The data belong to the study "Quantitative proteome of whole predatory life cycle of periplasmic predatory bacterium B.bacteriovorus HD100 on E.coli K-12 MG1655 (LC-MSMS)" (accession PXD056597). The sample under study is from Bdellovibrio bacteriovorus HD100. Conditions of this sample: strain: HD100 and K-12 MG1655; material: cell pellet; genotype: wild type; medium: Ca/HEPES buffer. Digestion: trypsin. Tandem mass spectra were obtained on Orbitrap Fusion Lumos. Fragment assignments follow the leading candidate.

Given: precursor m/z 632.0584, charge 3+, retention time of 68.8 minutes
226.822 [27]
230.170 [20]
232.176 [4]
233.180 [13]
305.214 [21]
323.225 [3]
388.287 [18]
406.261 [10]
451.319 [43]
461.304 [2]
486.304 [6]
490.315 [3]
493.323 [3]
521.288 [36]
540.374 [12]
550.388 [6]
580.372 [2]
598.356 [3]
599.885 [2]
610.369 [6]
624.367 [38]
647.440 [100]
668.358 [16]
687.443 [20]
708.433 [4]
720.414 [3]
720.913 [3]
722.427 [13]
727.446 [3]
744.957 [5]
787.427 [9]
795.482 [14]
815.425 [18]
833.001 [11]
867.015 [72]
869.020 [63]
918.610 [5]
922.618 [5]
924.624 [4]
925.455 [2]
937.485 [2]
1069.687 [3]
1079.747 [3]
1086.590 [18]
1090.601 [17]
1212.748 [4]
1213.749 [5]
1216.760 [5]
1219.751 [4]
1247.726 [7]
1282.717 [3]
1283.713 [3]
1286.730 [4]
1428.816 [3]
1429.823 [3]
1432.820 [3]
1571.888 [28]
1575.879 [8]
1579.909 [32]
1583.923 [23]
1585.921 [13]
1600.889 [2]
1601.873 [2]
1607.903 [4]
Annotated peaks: 647.440 (y3); 451.319 (y1); 624.367 (b5 2+); 521.288 (b2); 305.214 (tag ion); 687.443 (y6 2+); 815.425 (b4); 668.358 (b3); 722.427 (b7 2+); 540.374 (y4 2+); 406.261 (b1); 787.427 (a4); 1247.726 (b5); 550.388 (y2); 744.957 (y7 2+); 1079.747 (y4); 727.446 (int FFK(tmtpro))
Peptide: (tmtpro)-TDFFK(tmtpro)PVK(tmtpro)
Assignment confidence: almost certain
Modified residues: a TMTpro tag on the N-terminus, a TMTpro tag on K5 and a TMTpro tag on K8 | Molecular formula: C72[13C]21H147N13[15N]6O21 | Monoisotopic mass: 1893.1546 Da | Mass error: -0.6 ppm | Matched intensity: 42% | Bond coverage: 7 of 7 | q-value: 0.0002 | Protein match: Tryptophan--tRNA ligase (trpS, Q6MQG1) | Measured neutral mass: 1893.153 Da | Order taken from the database: none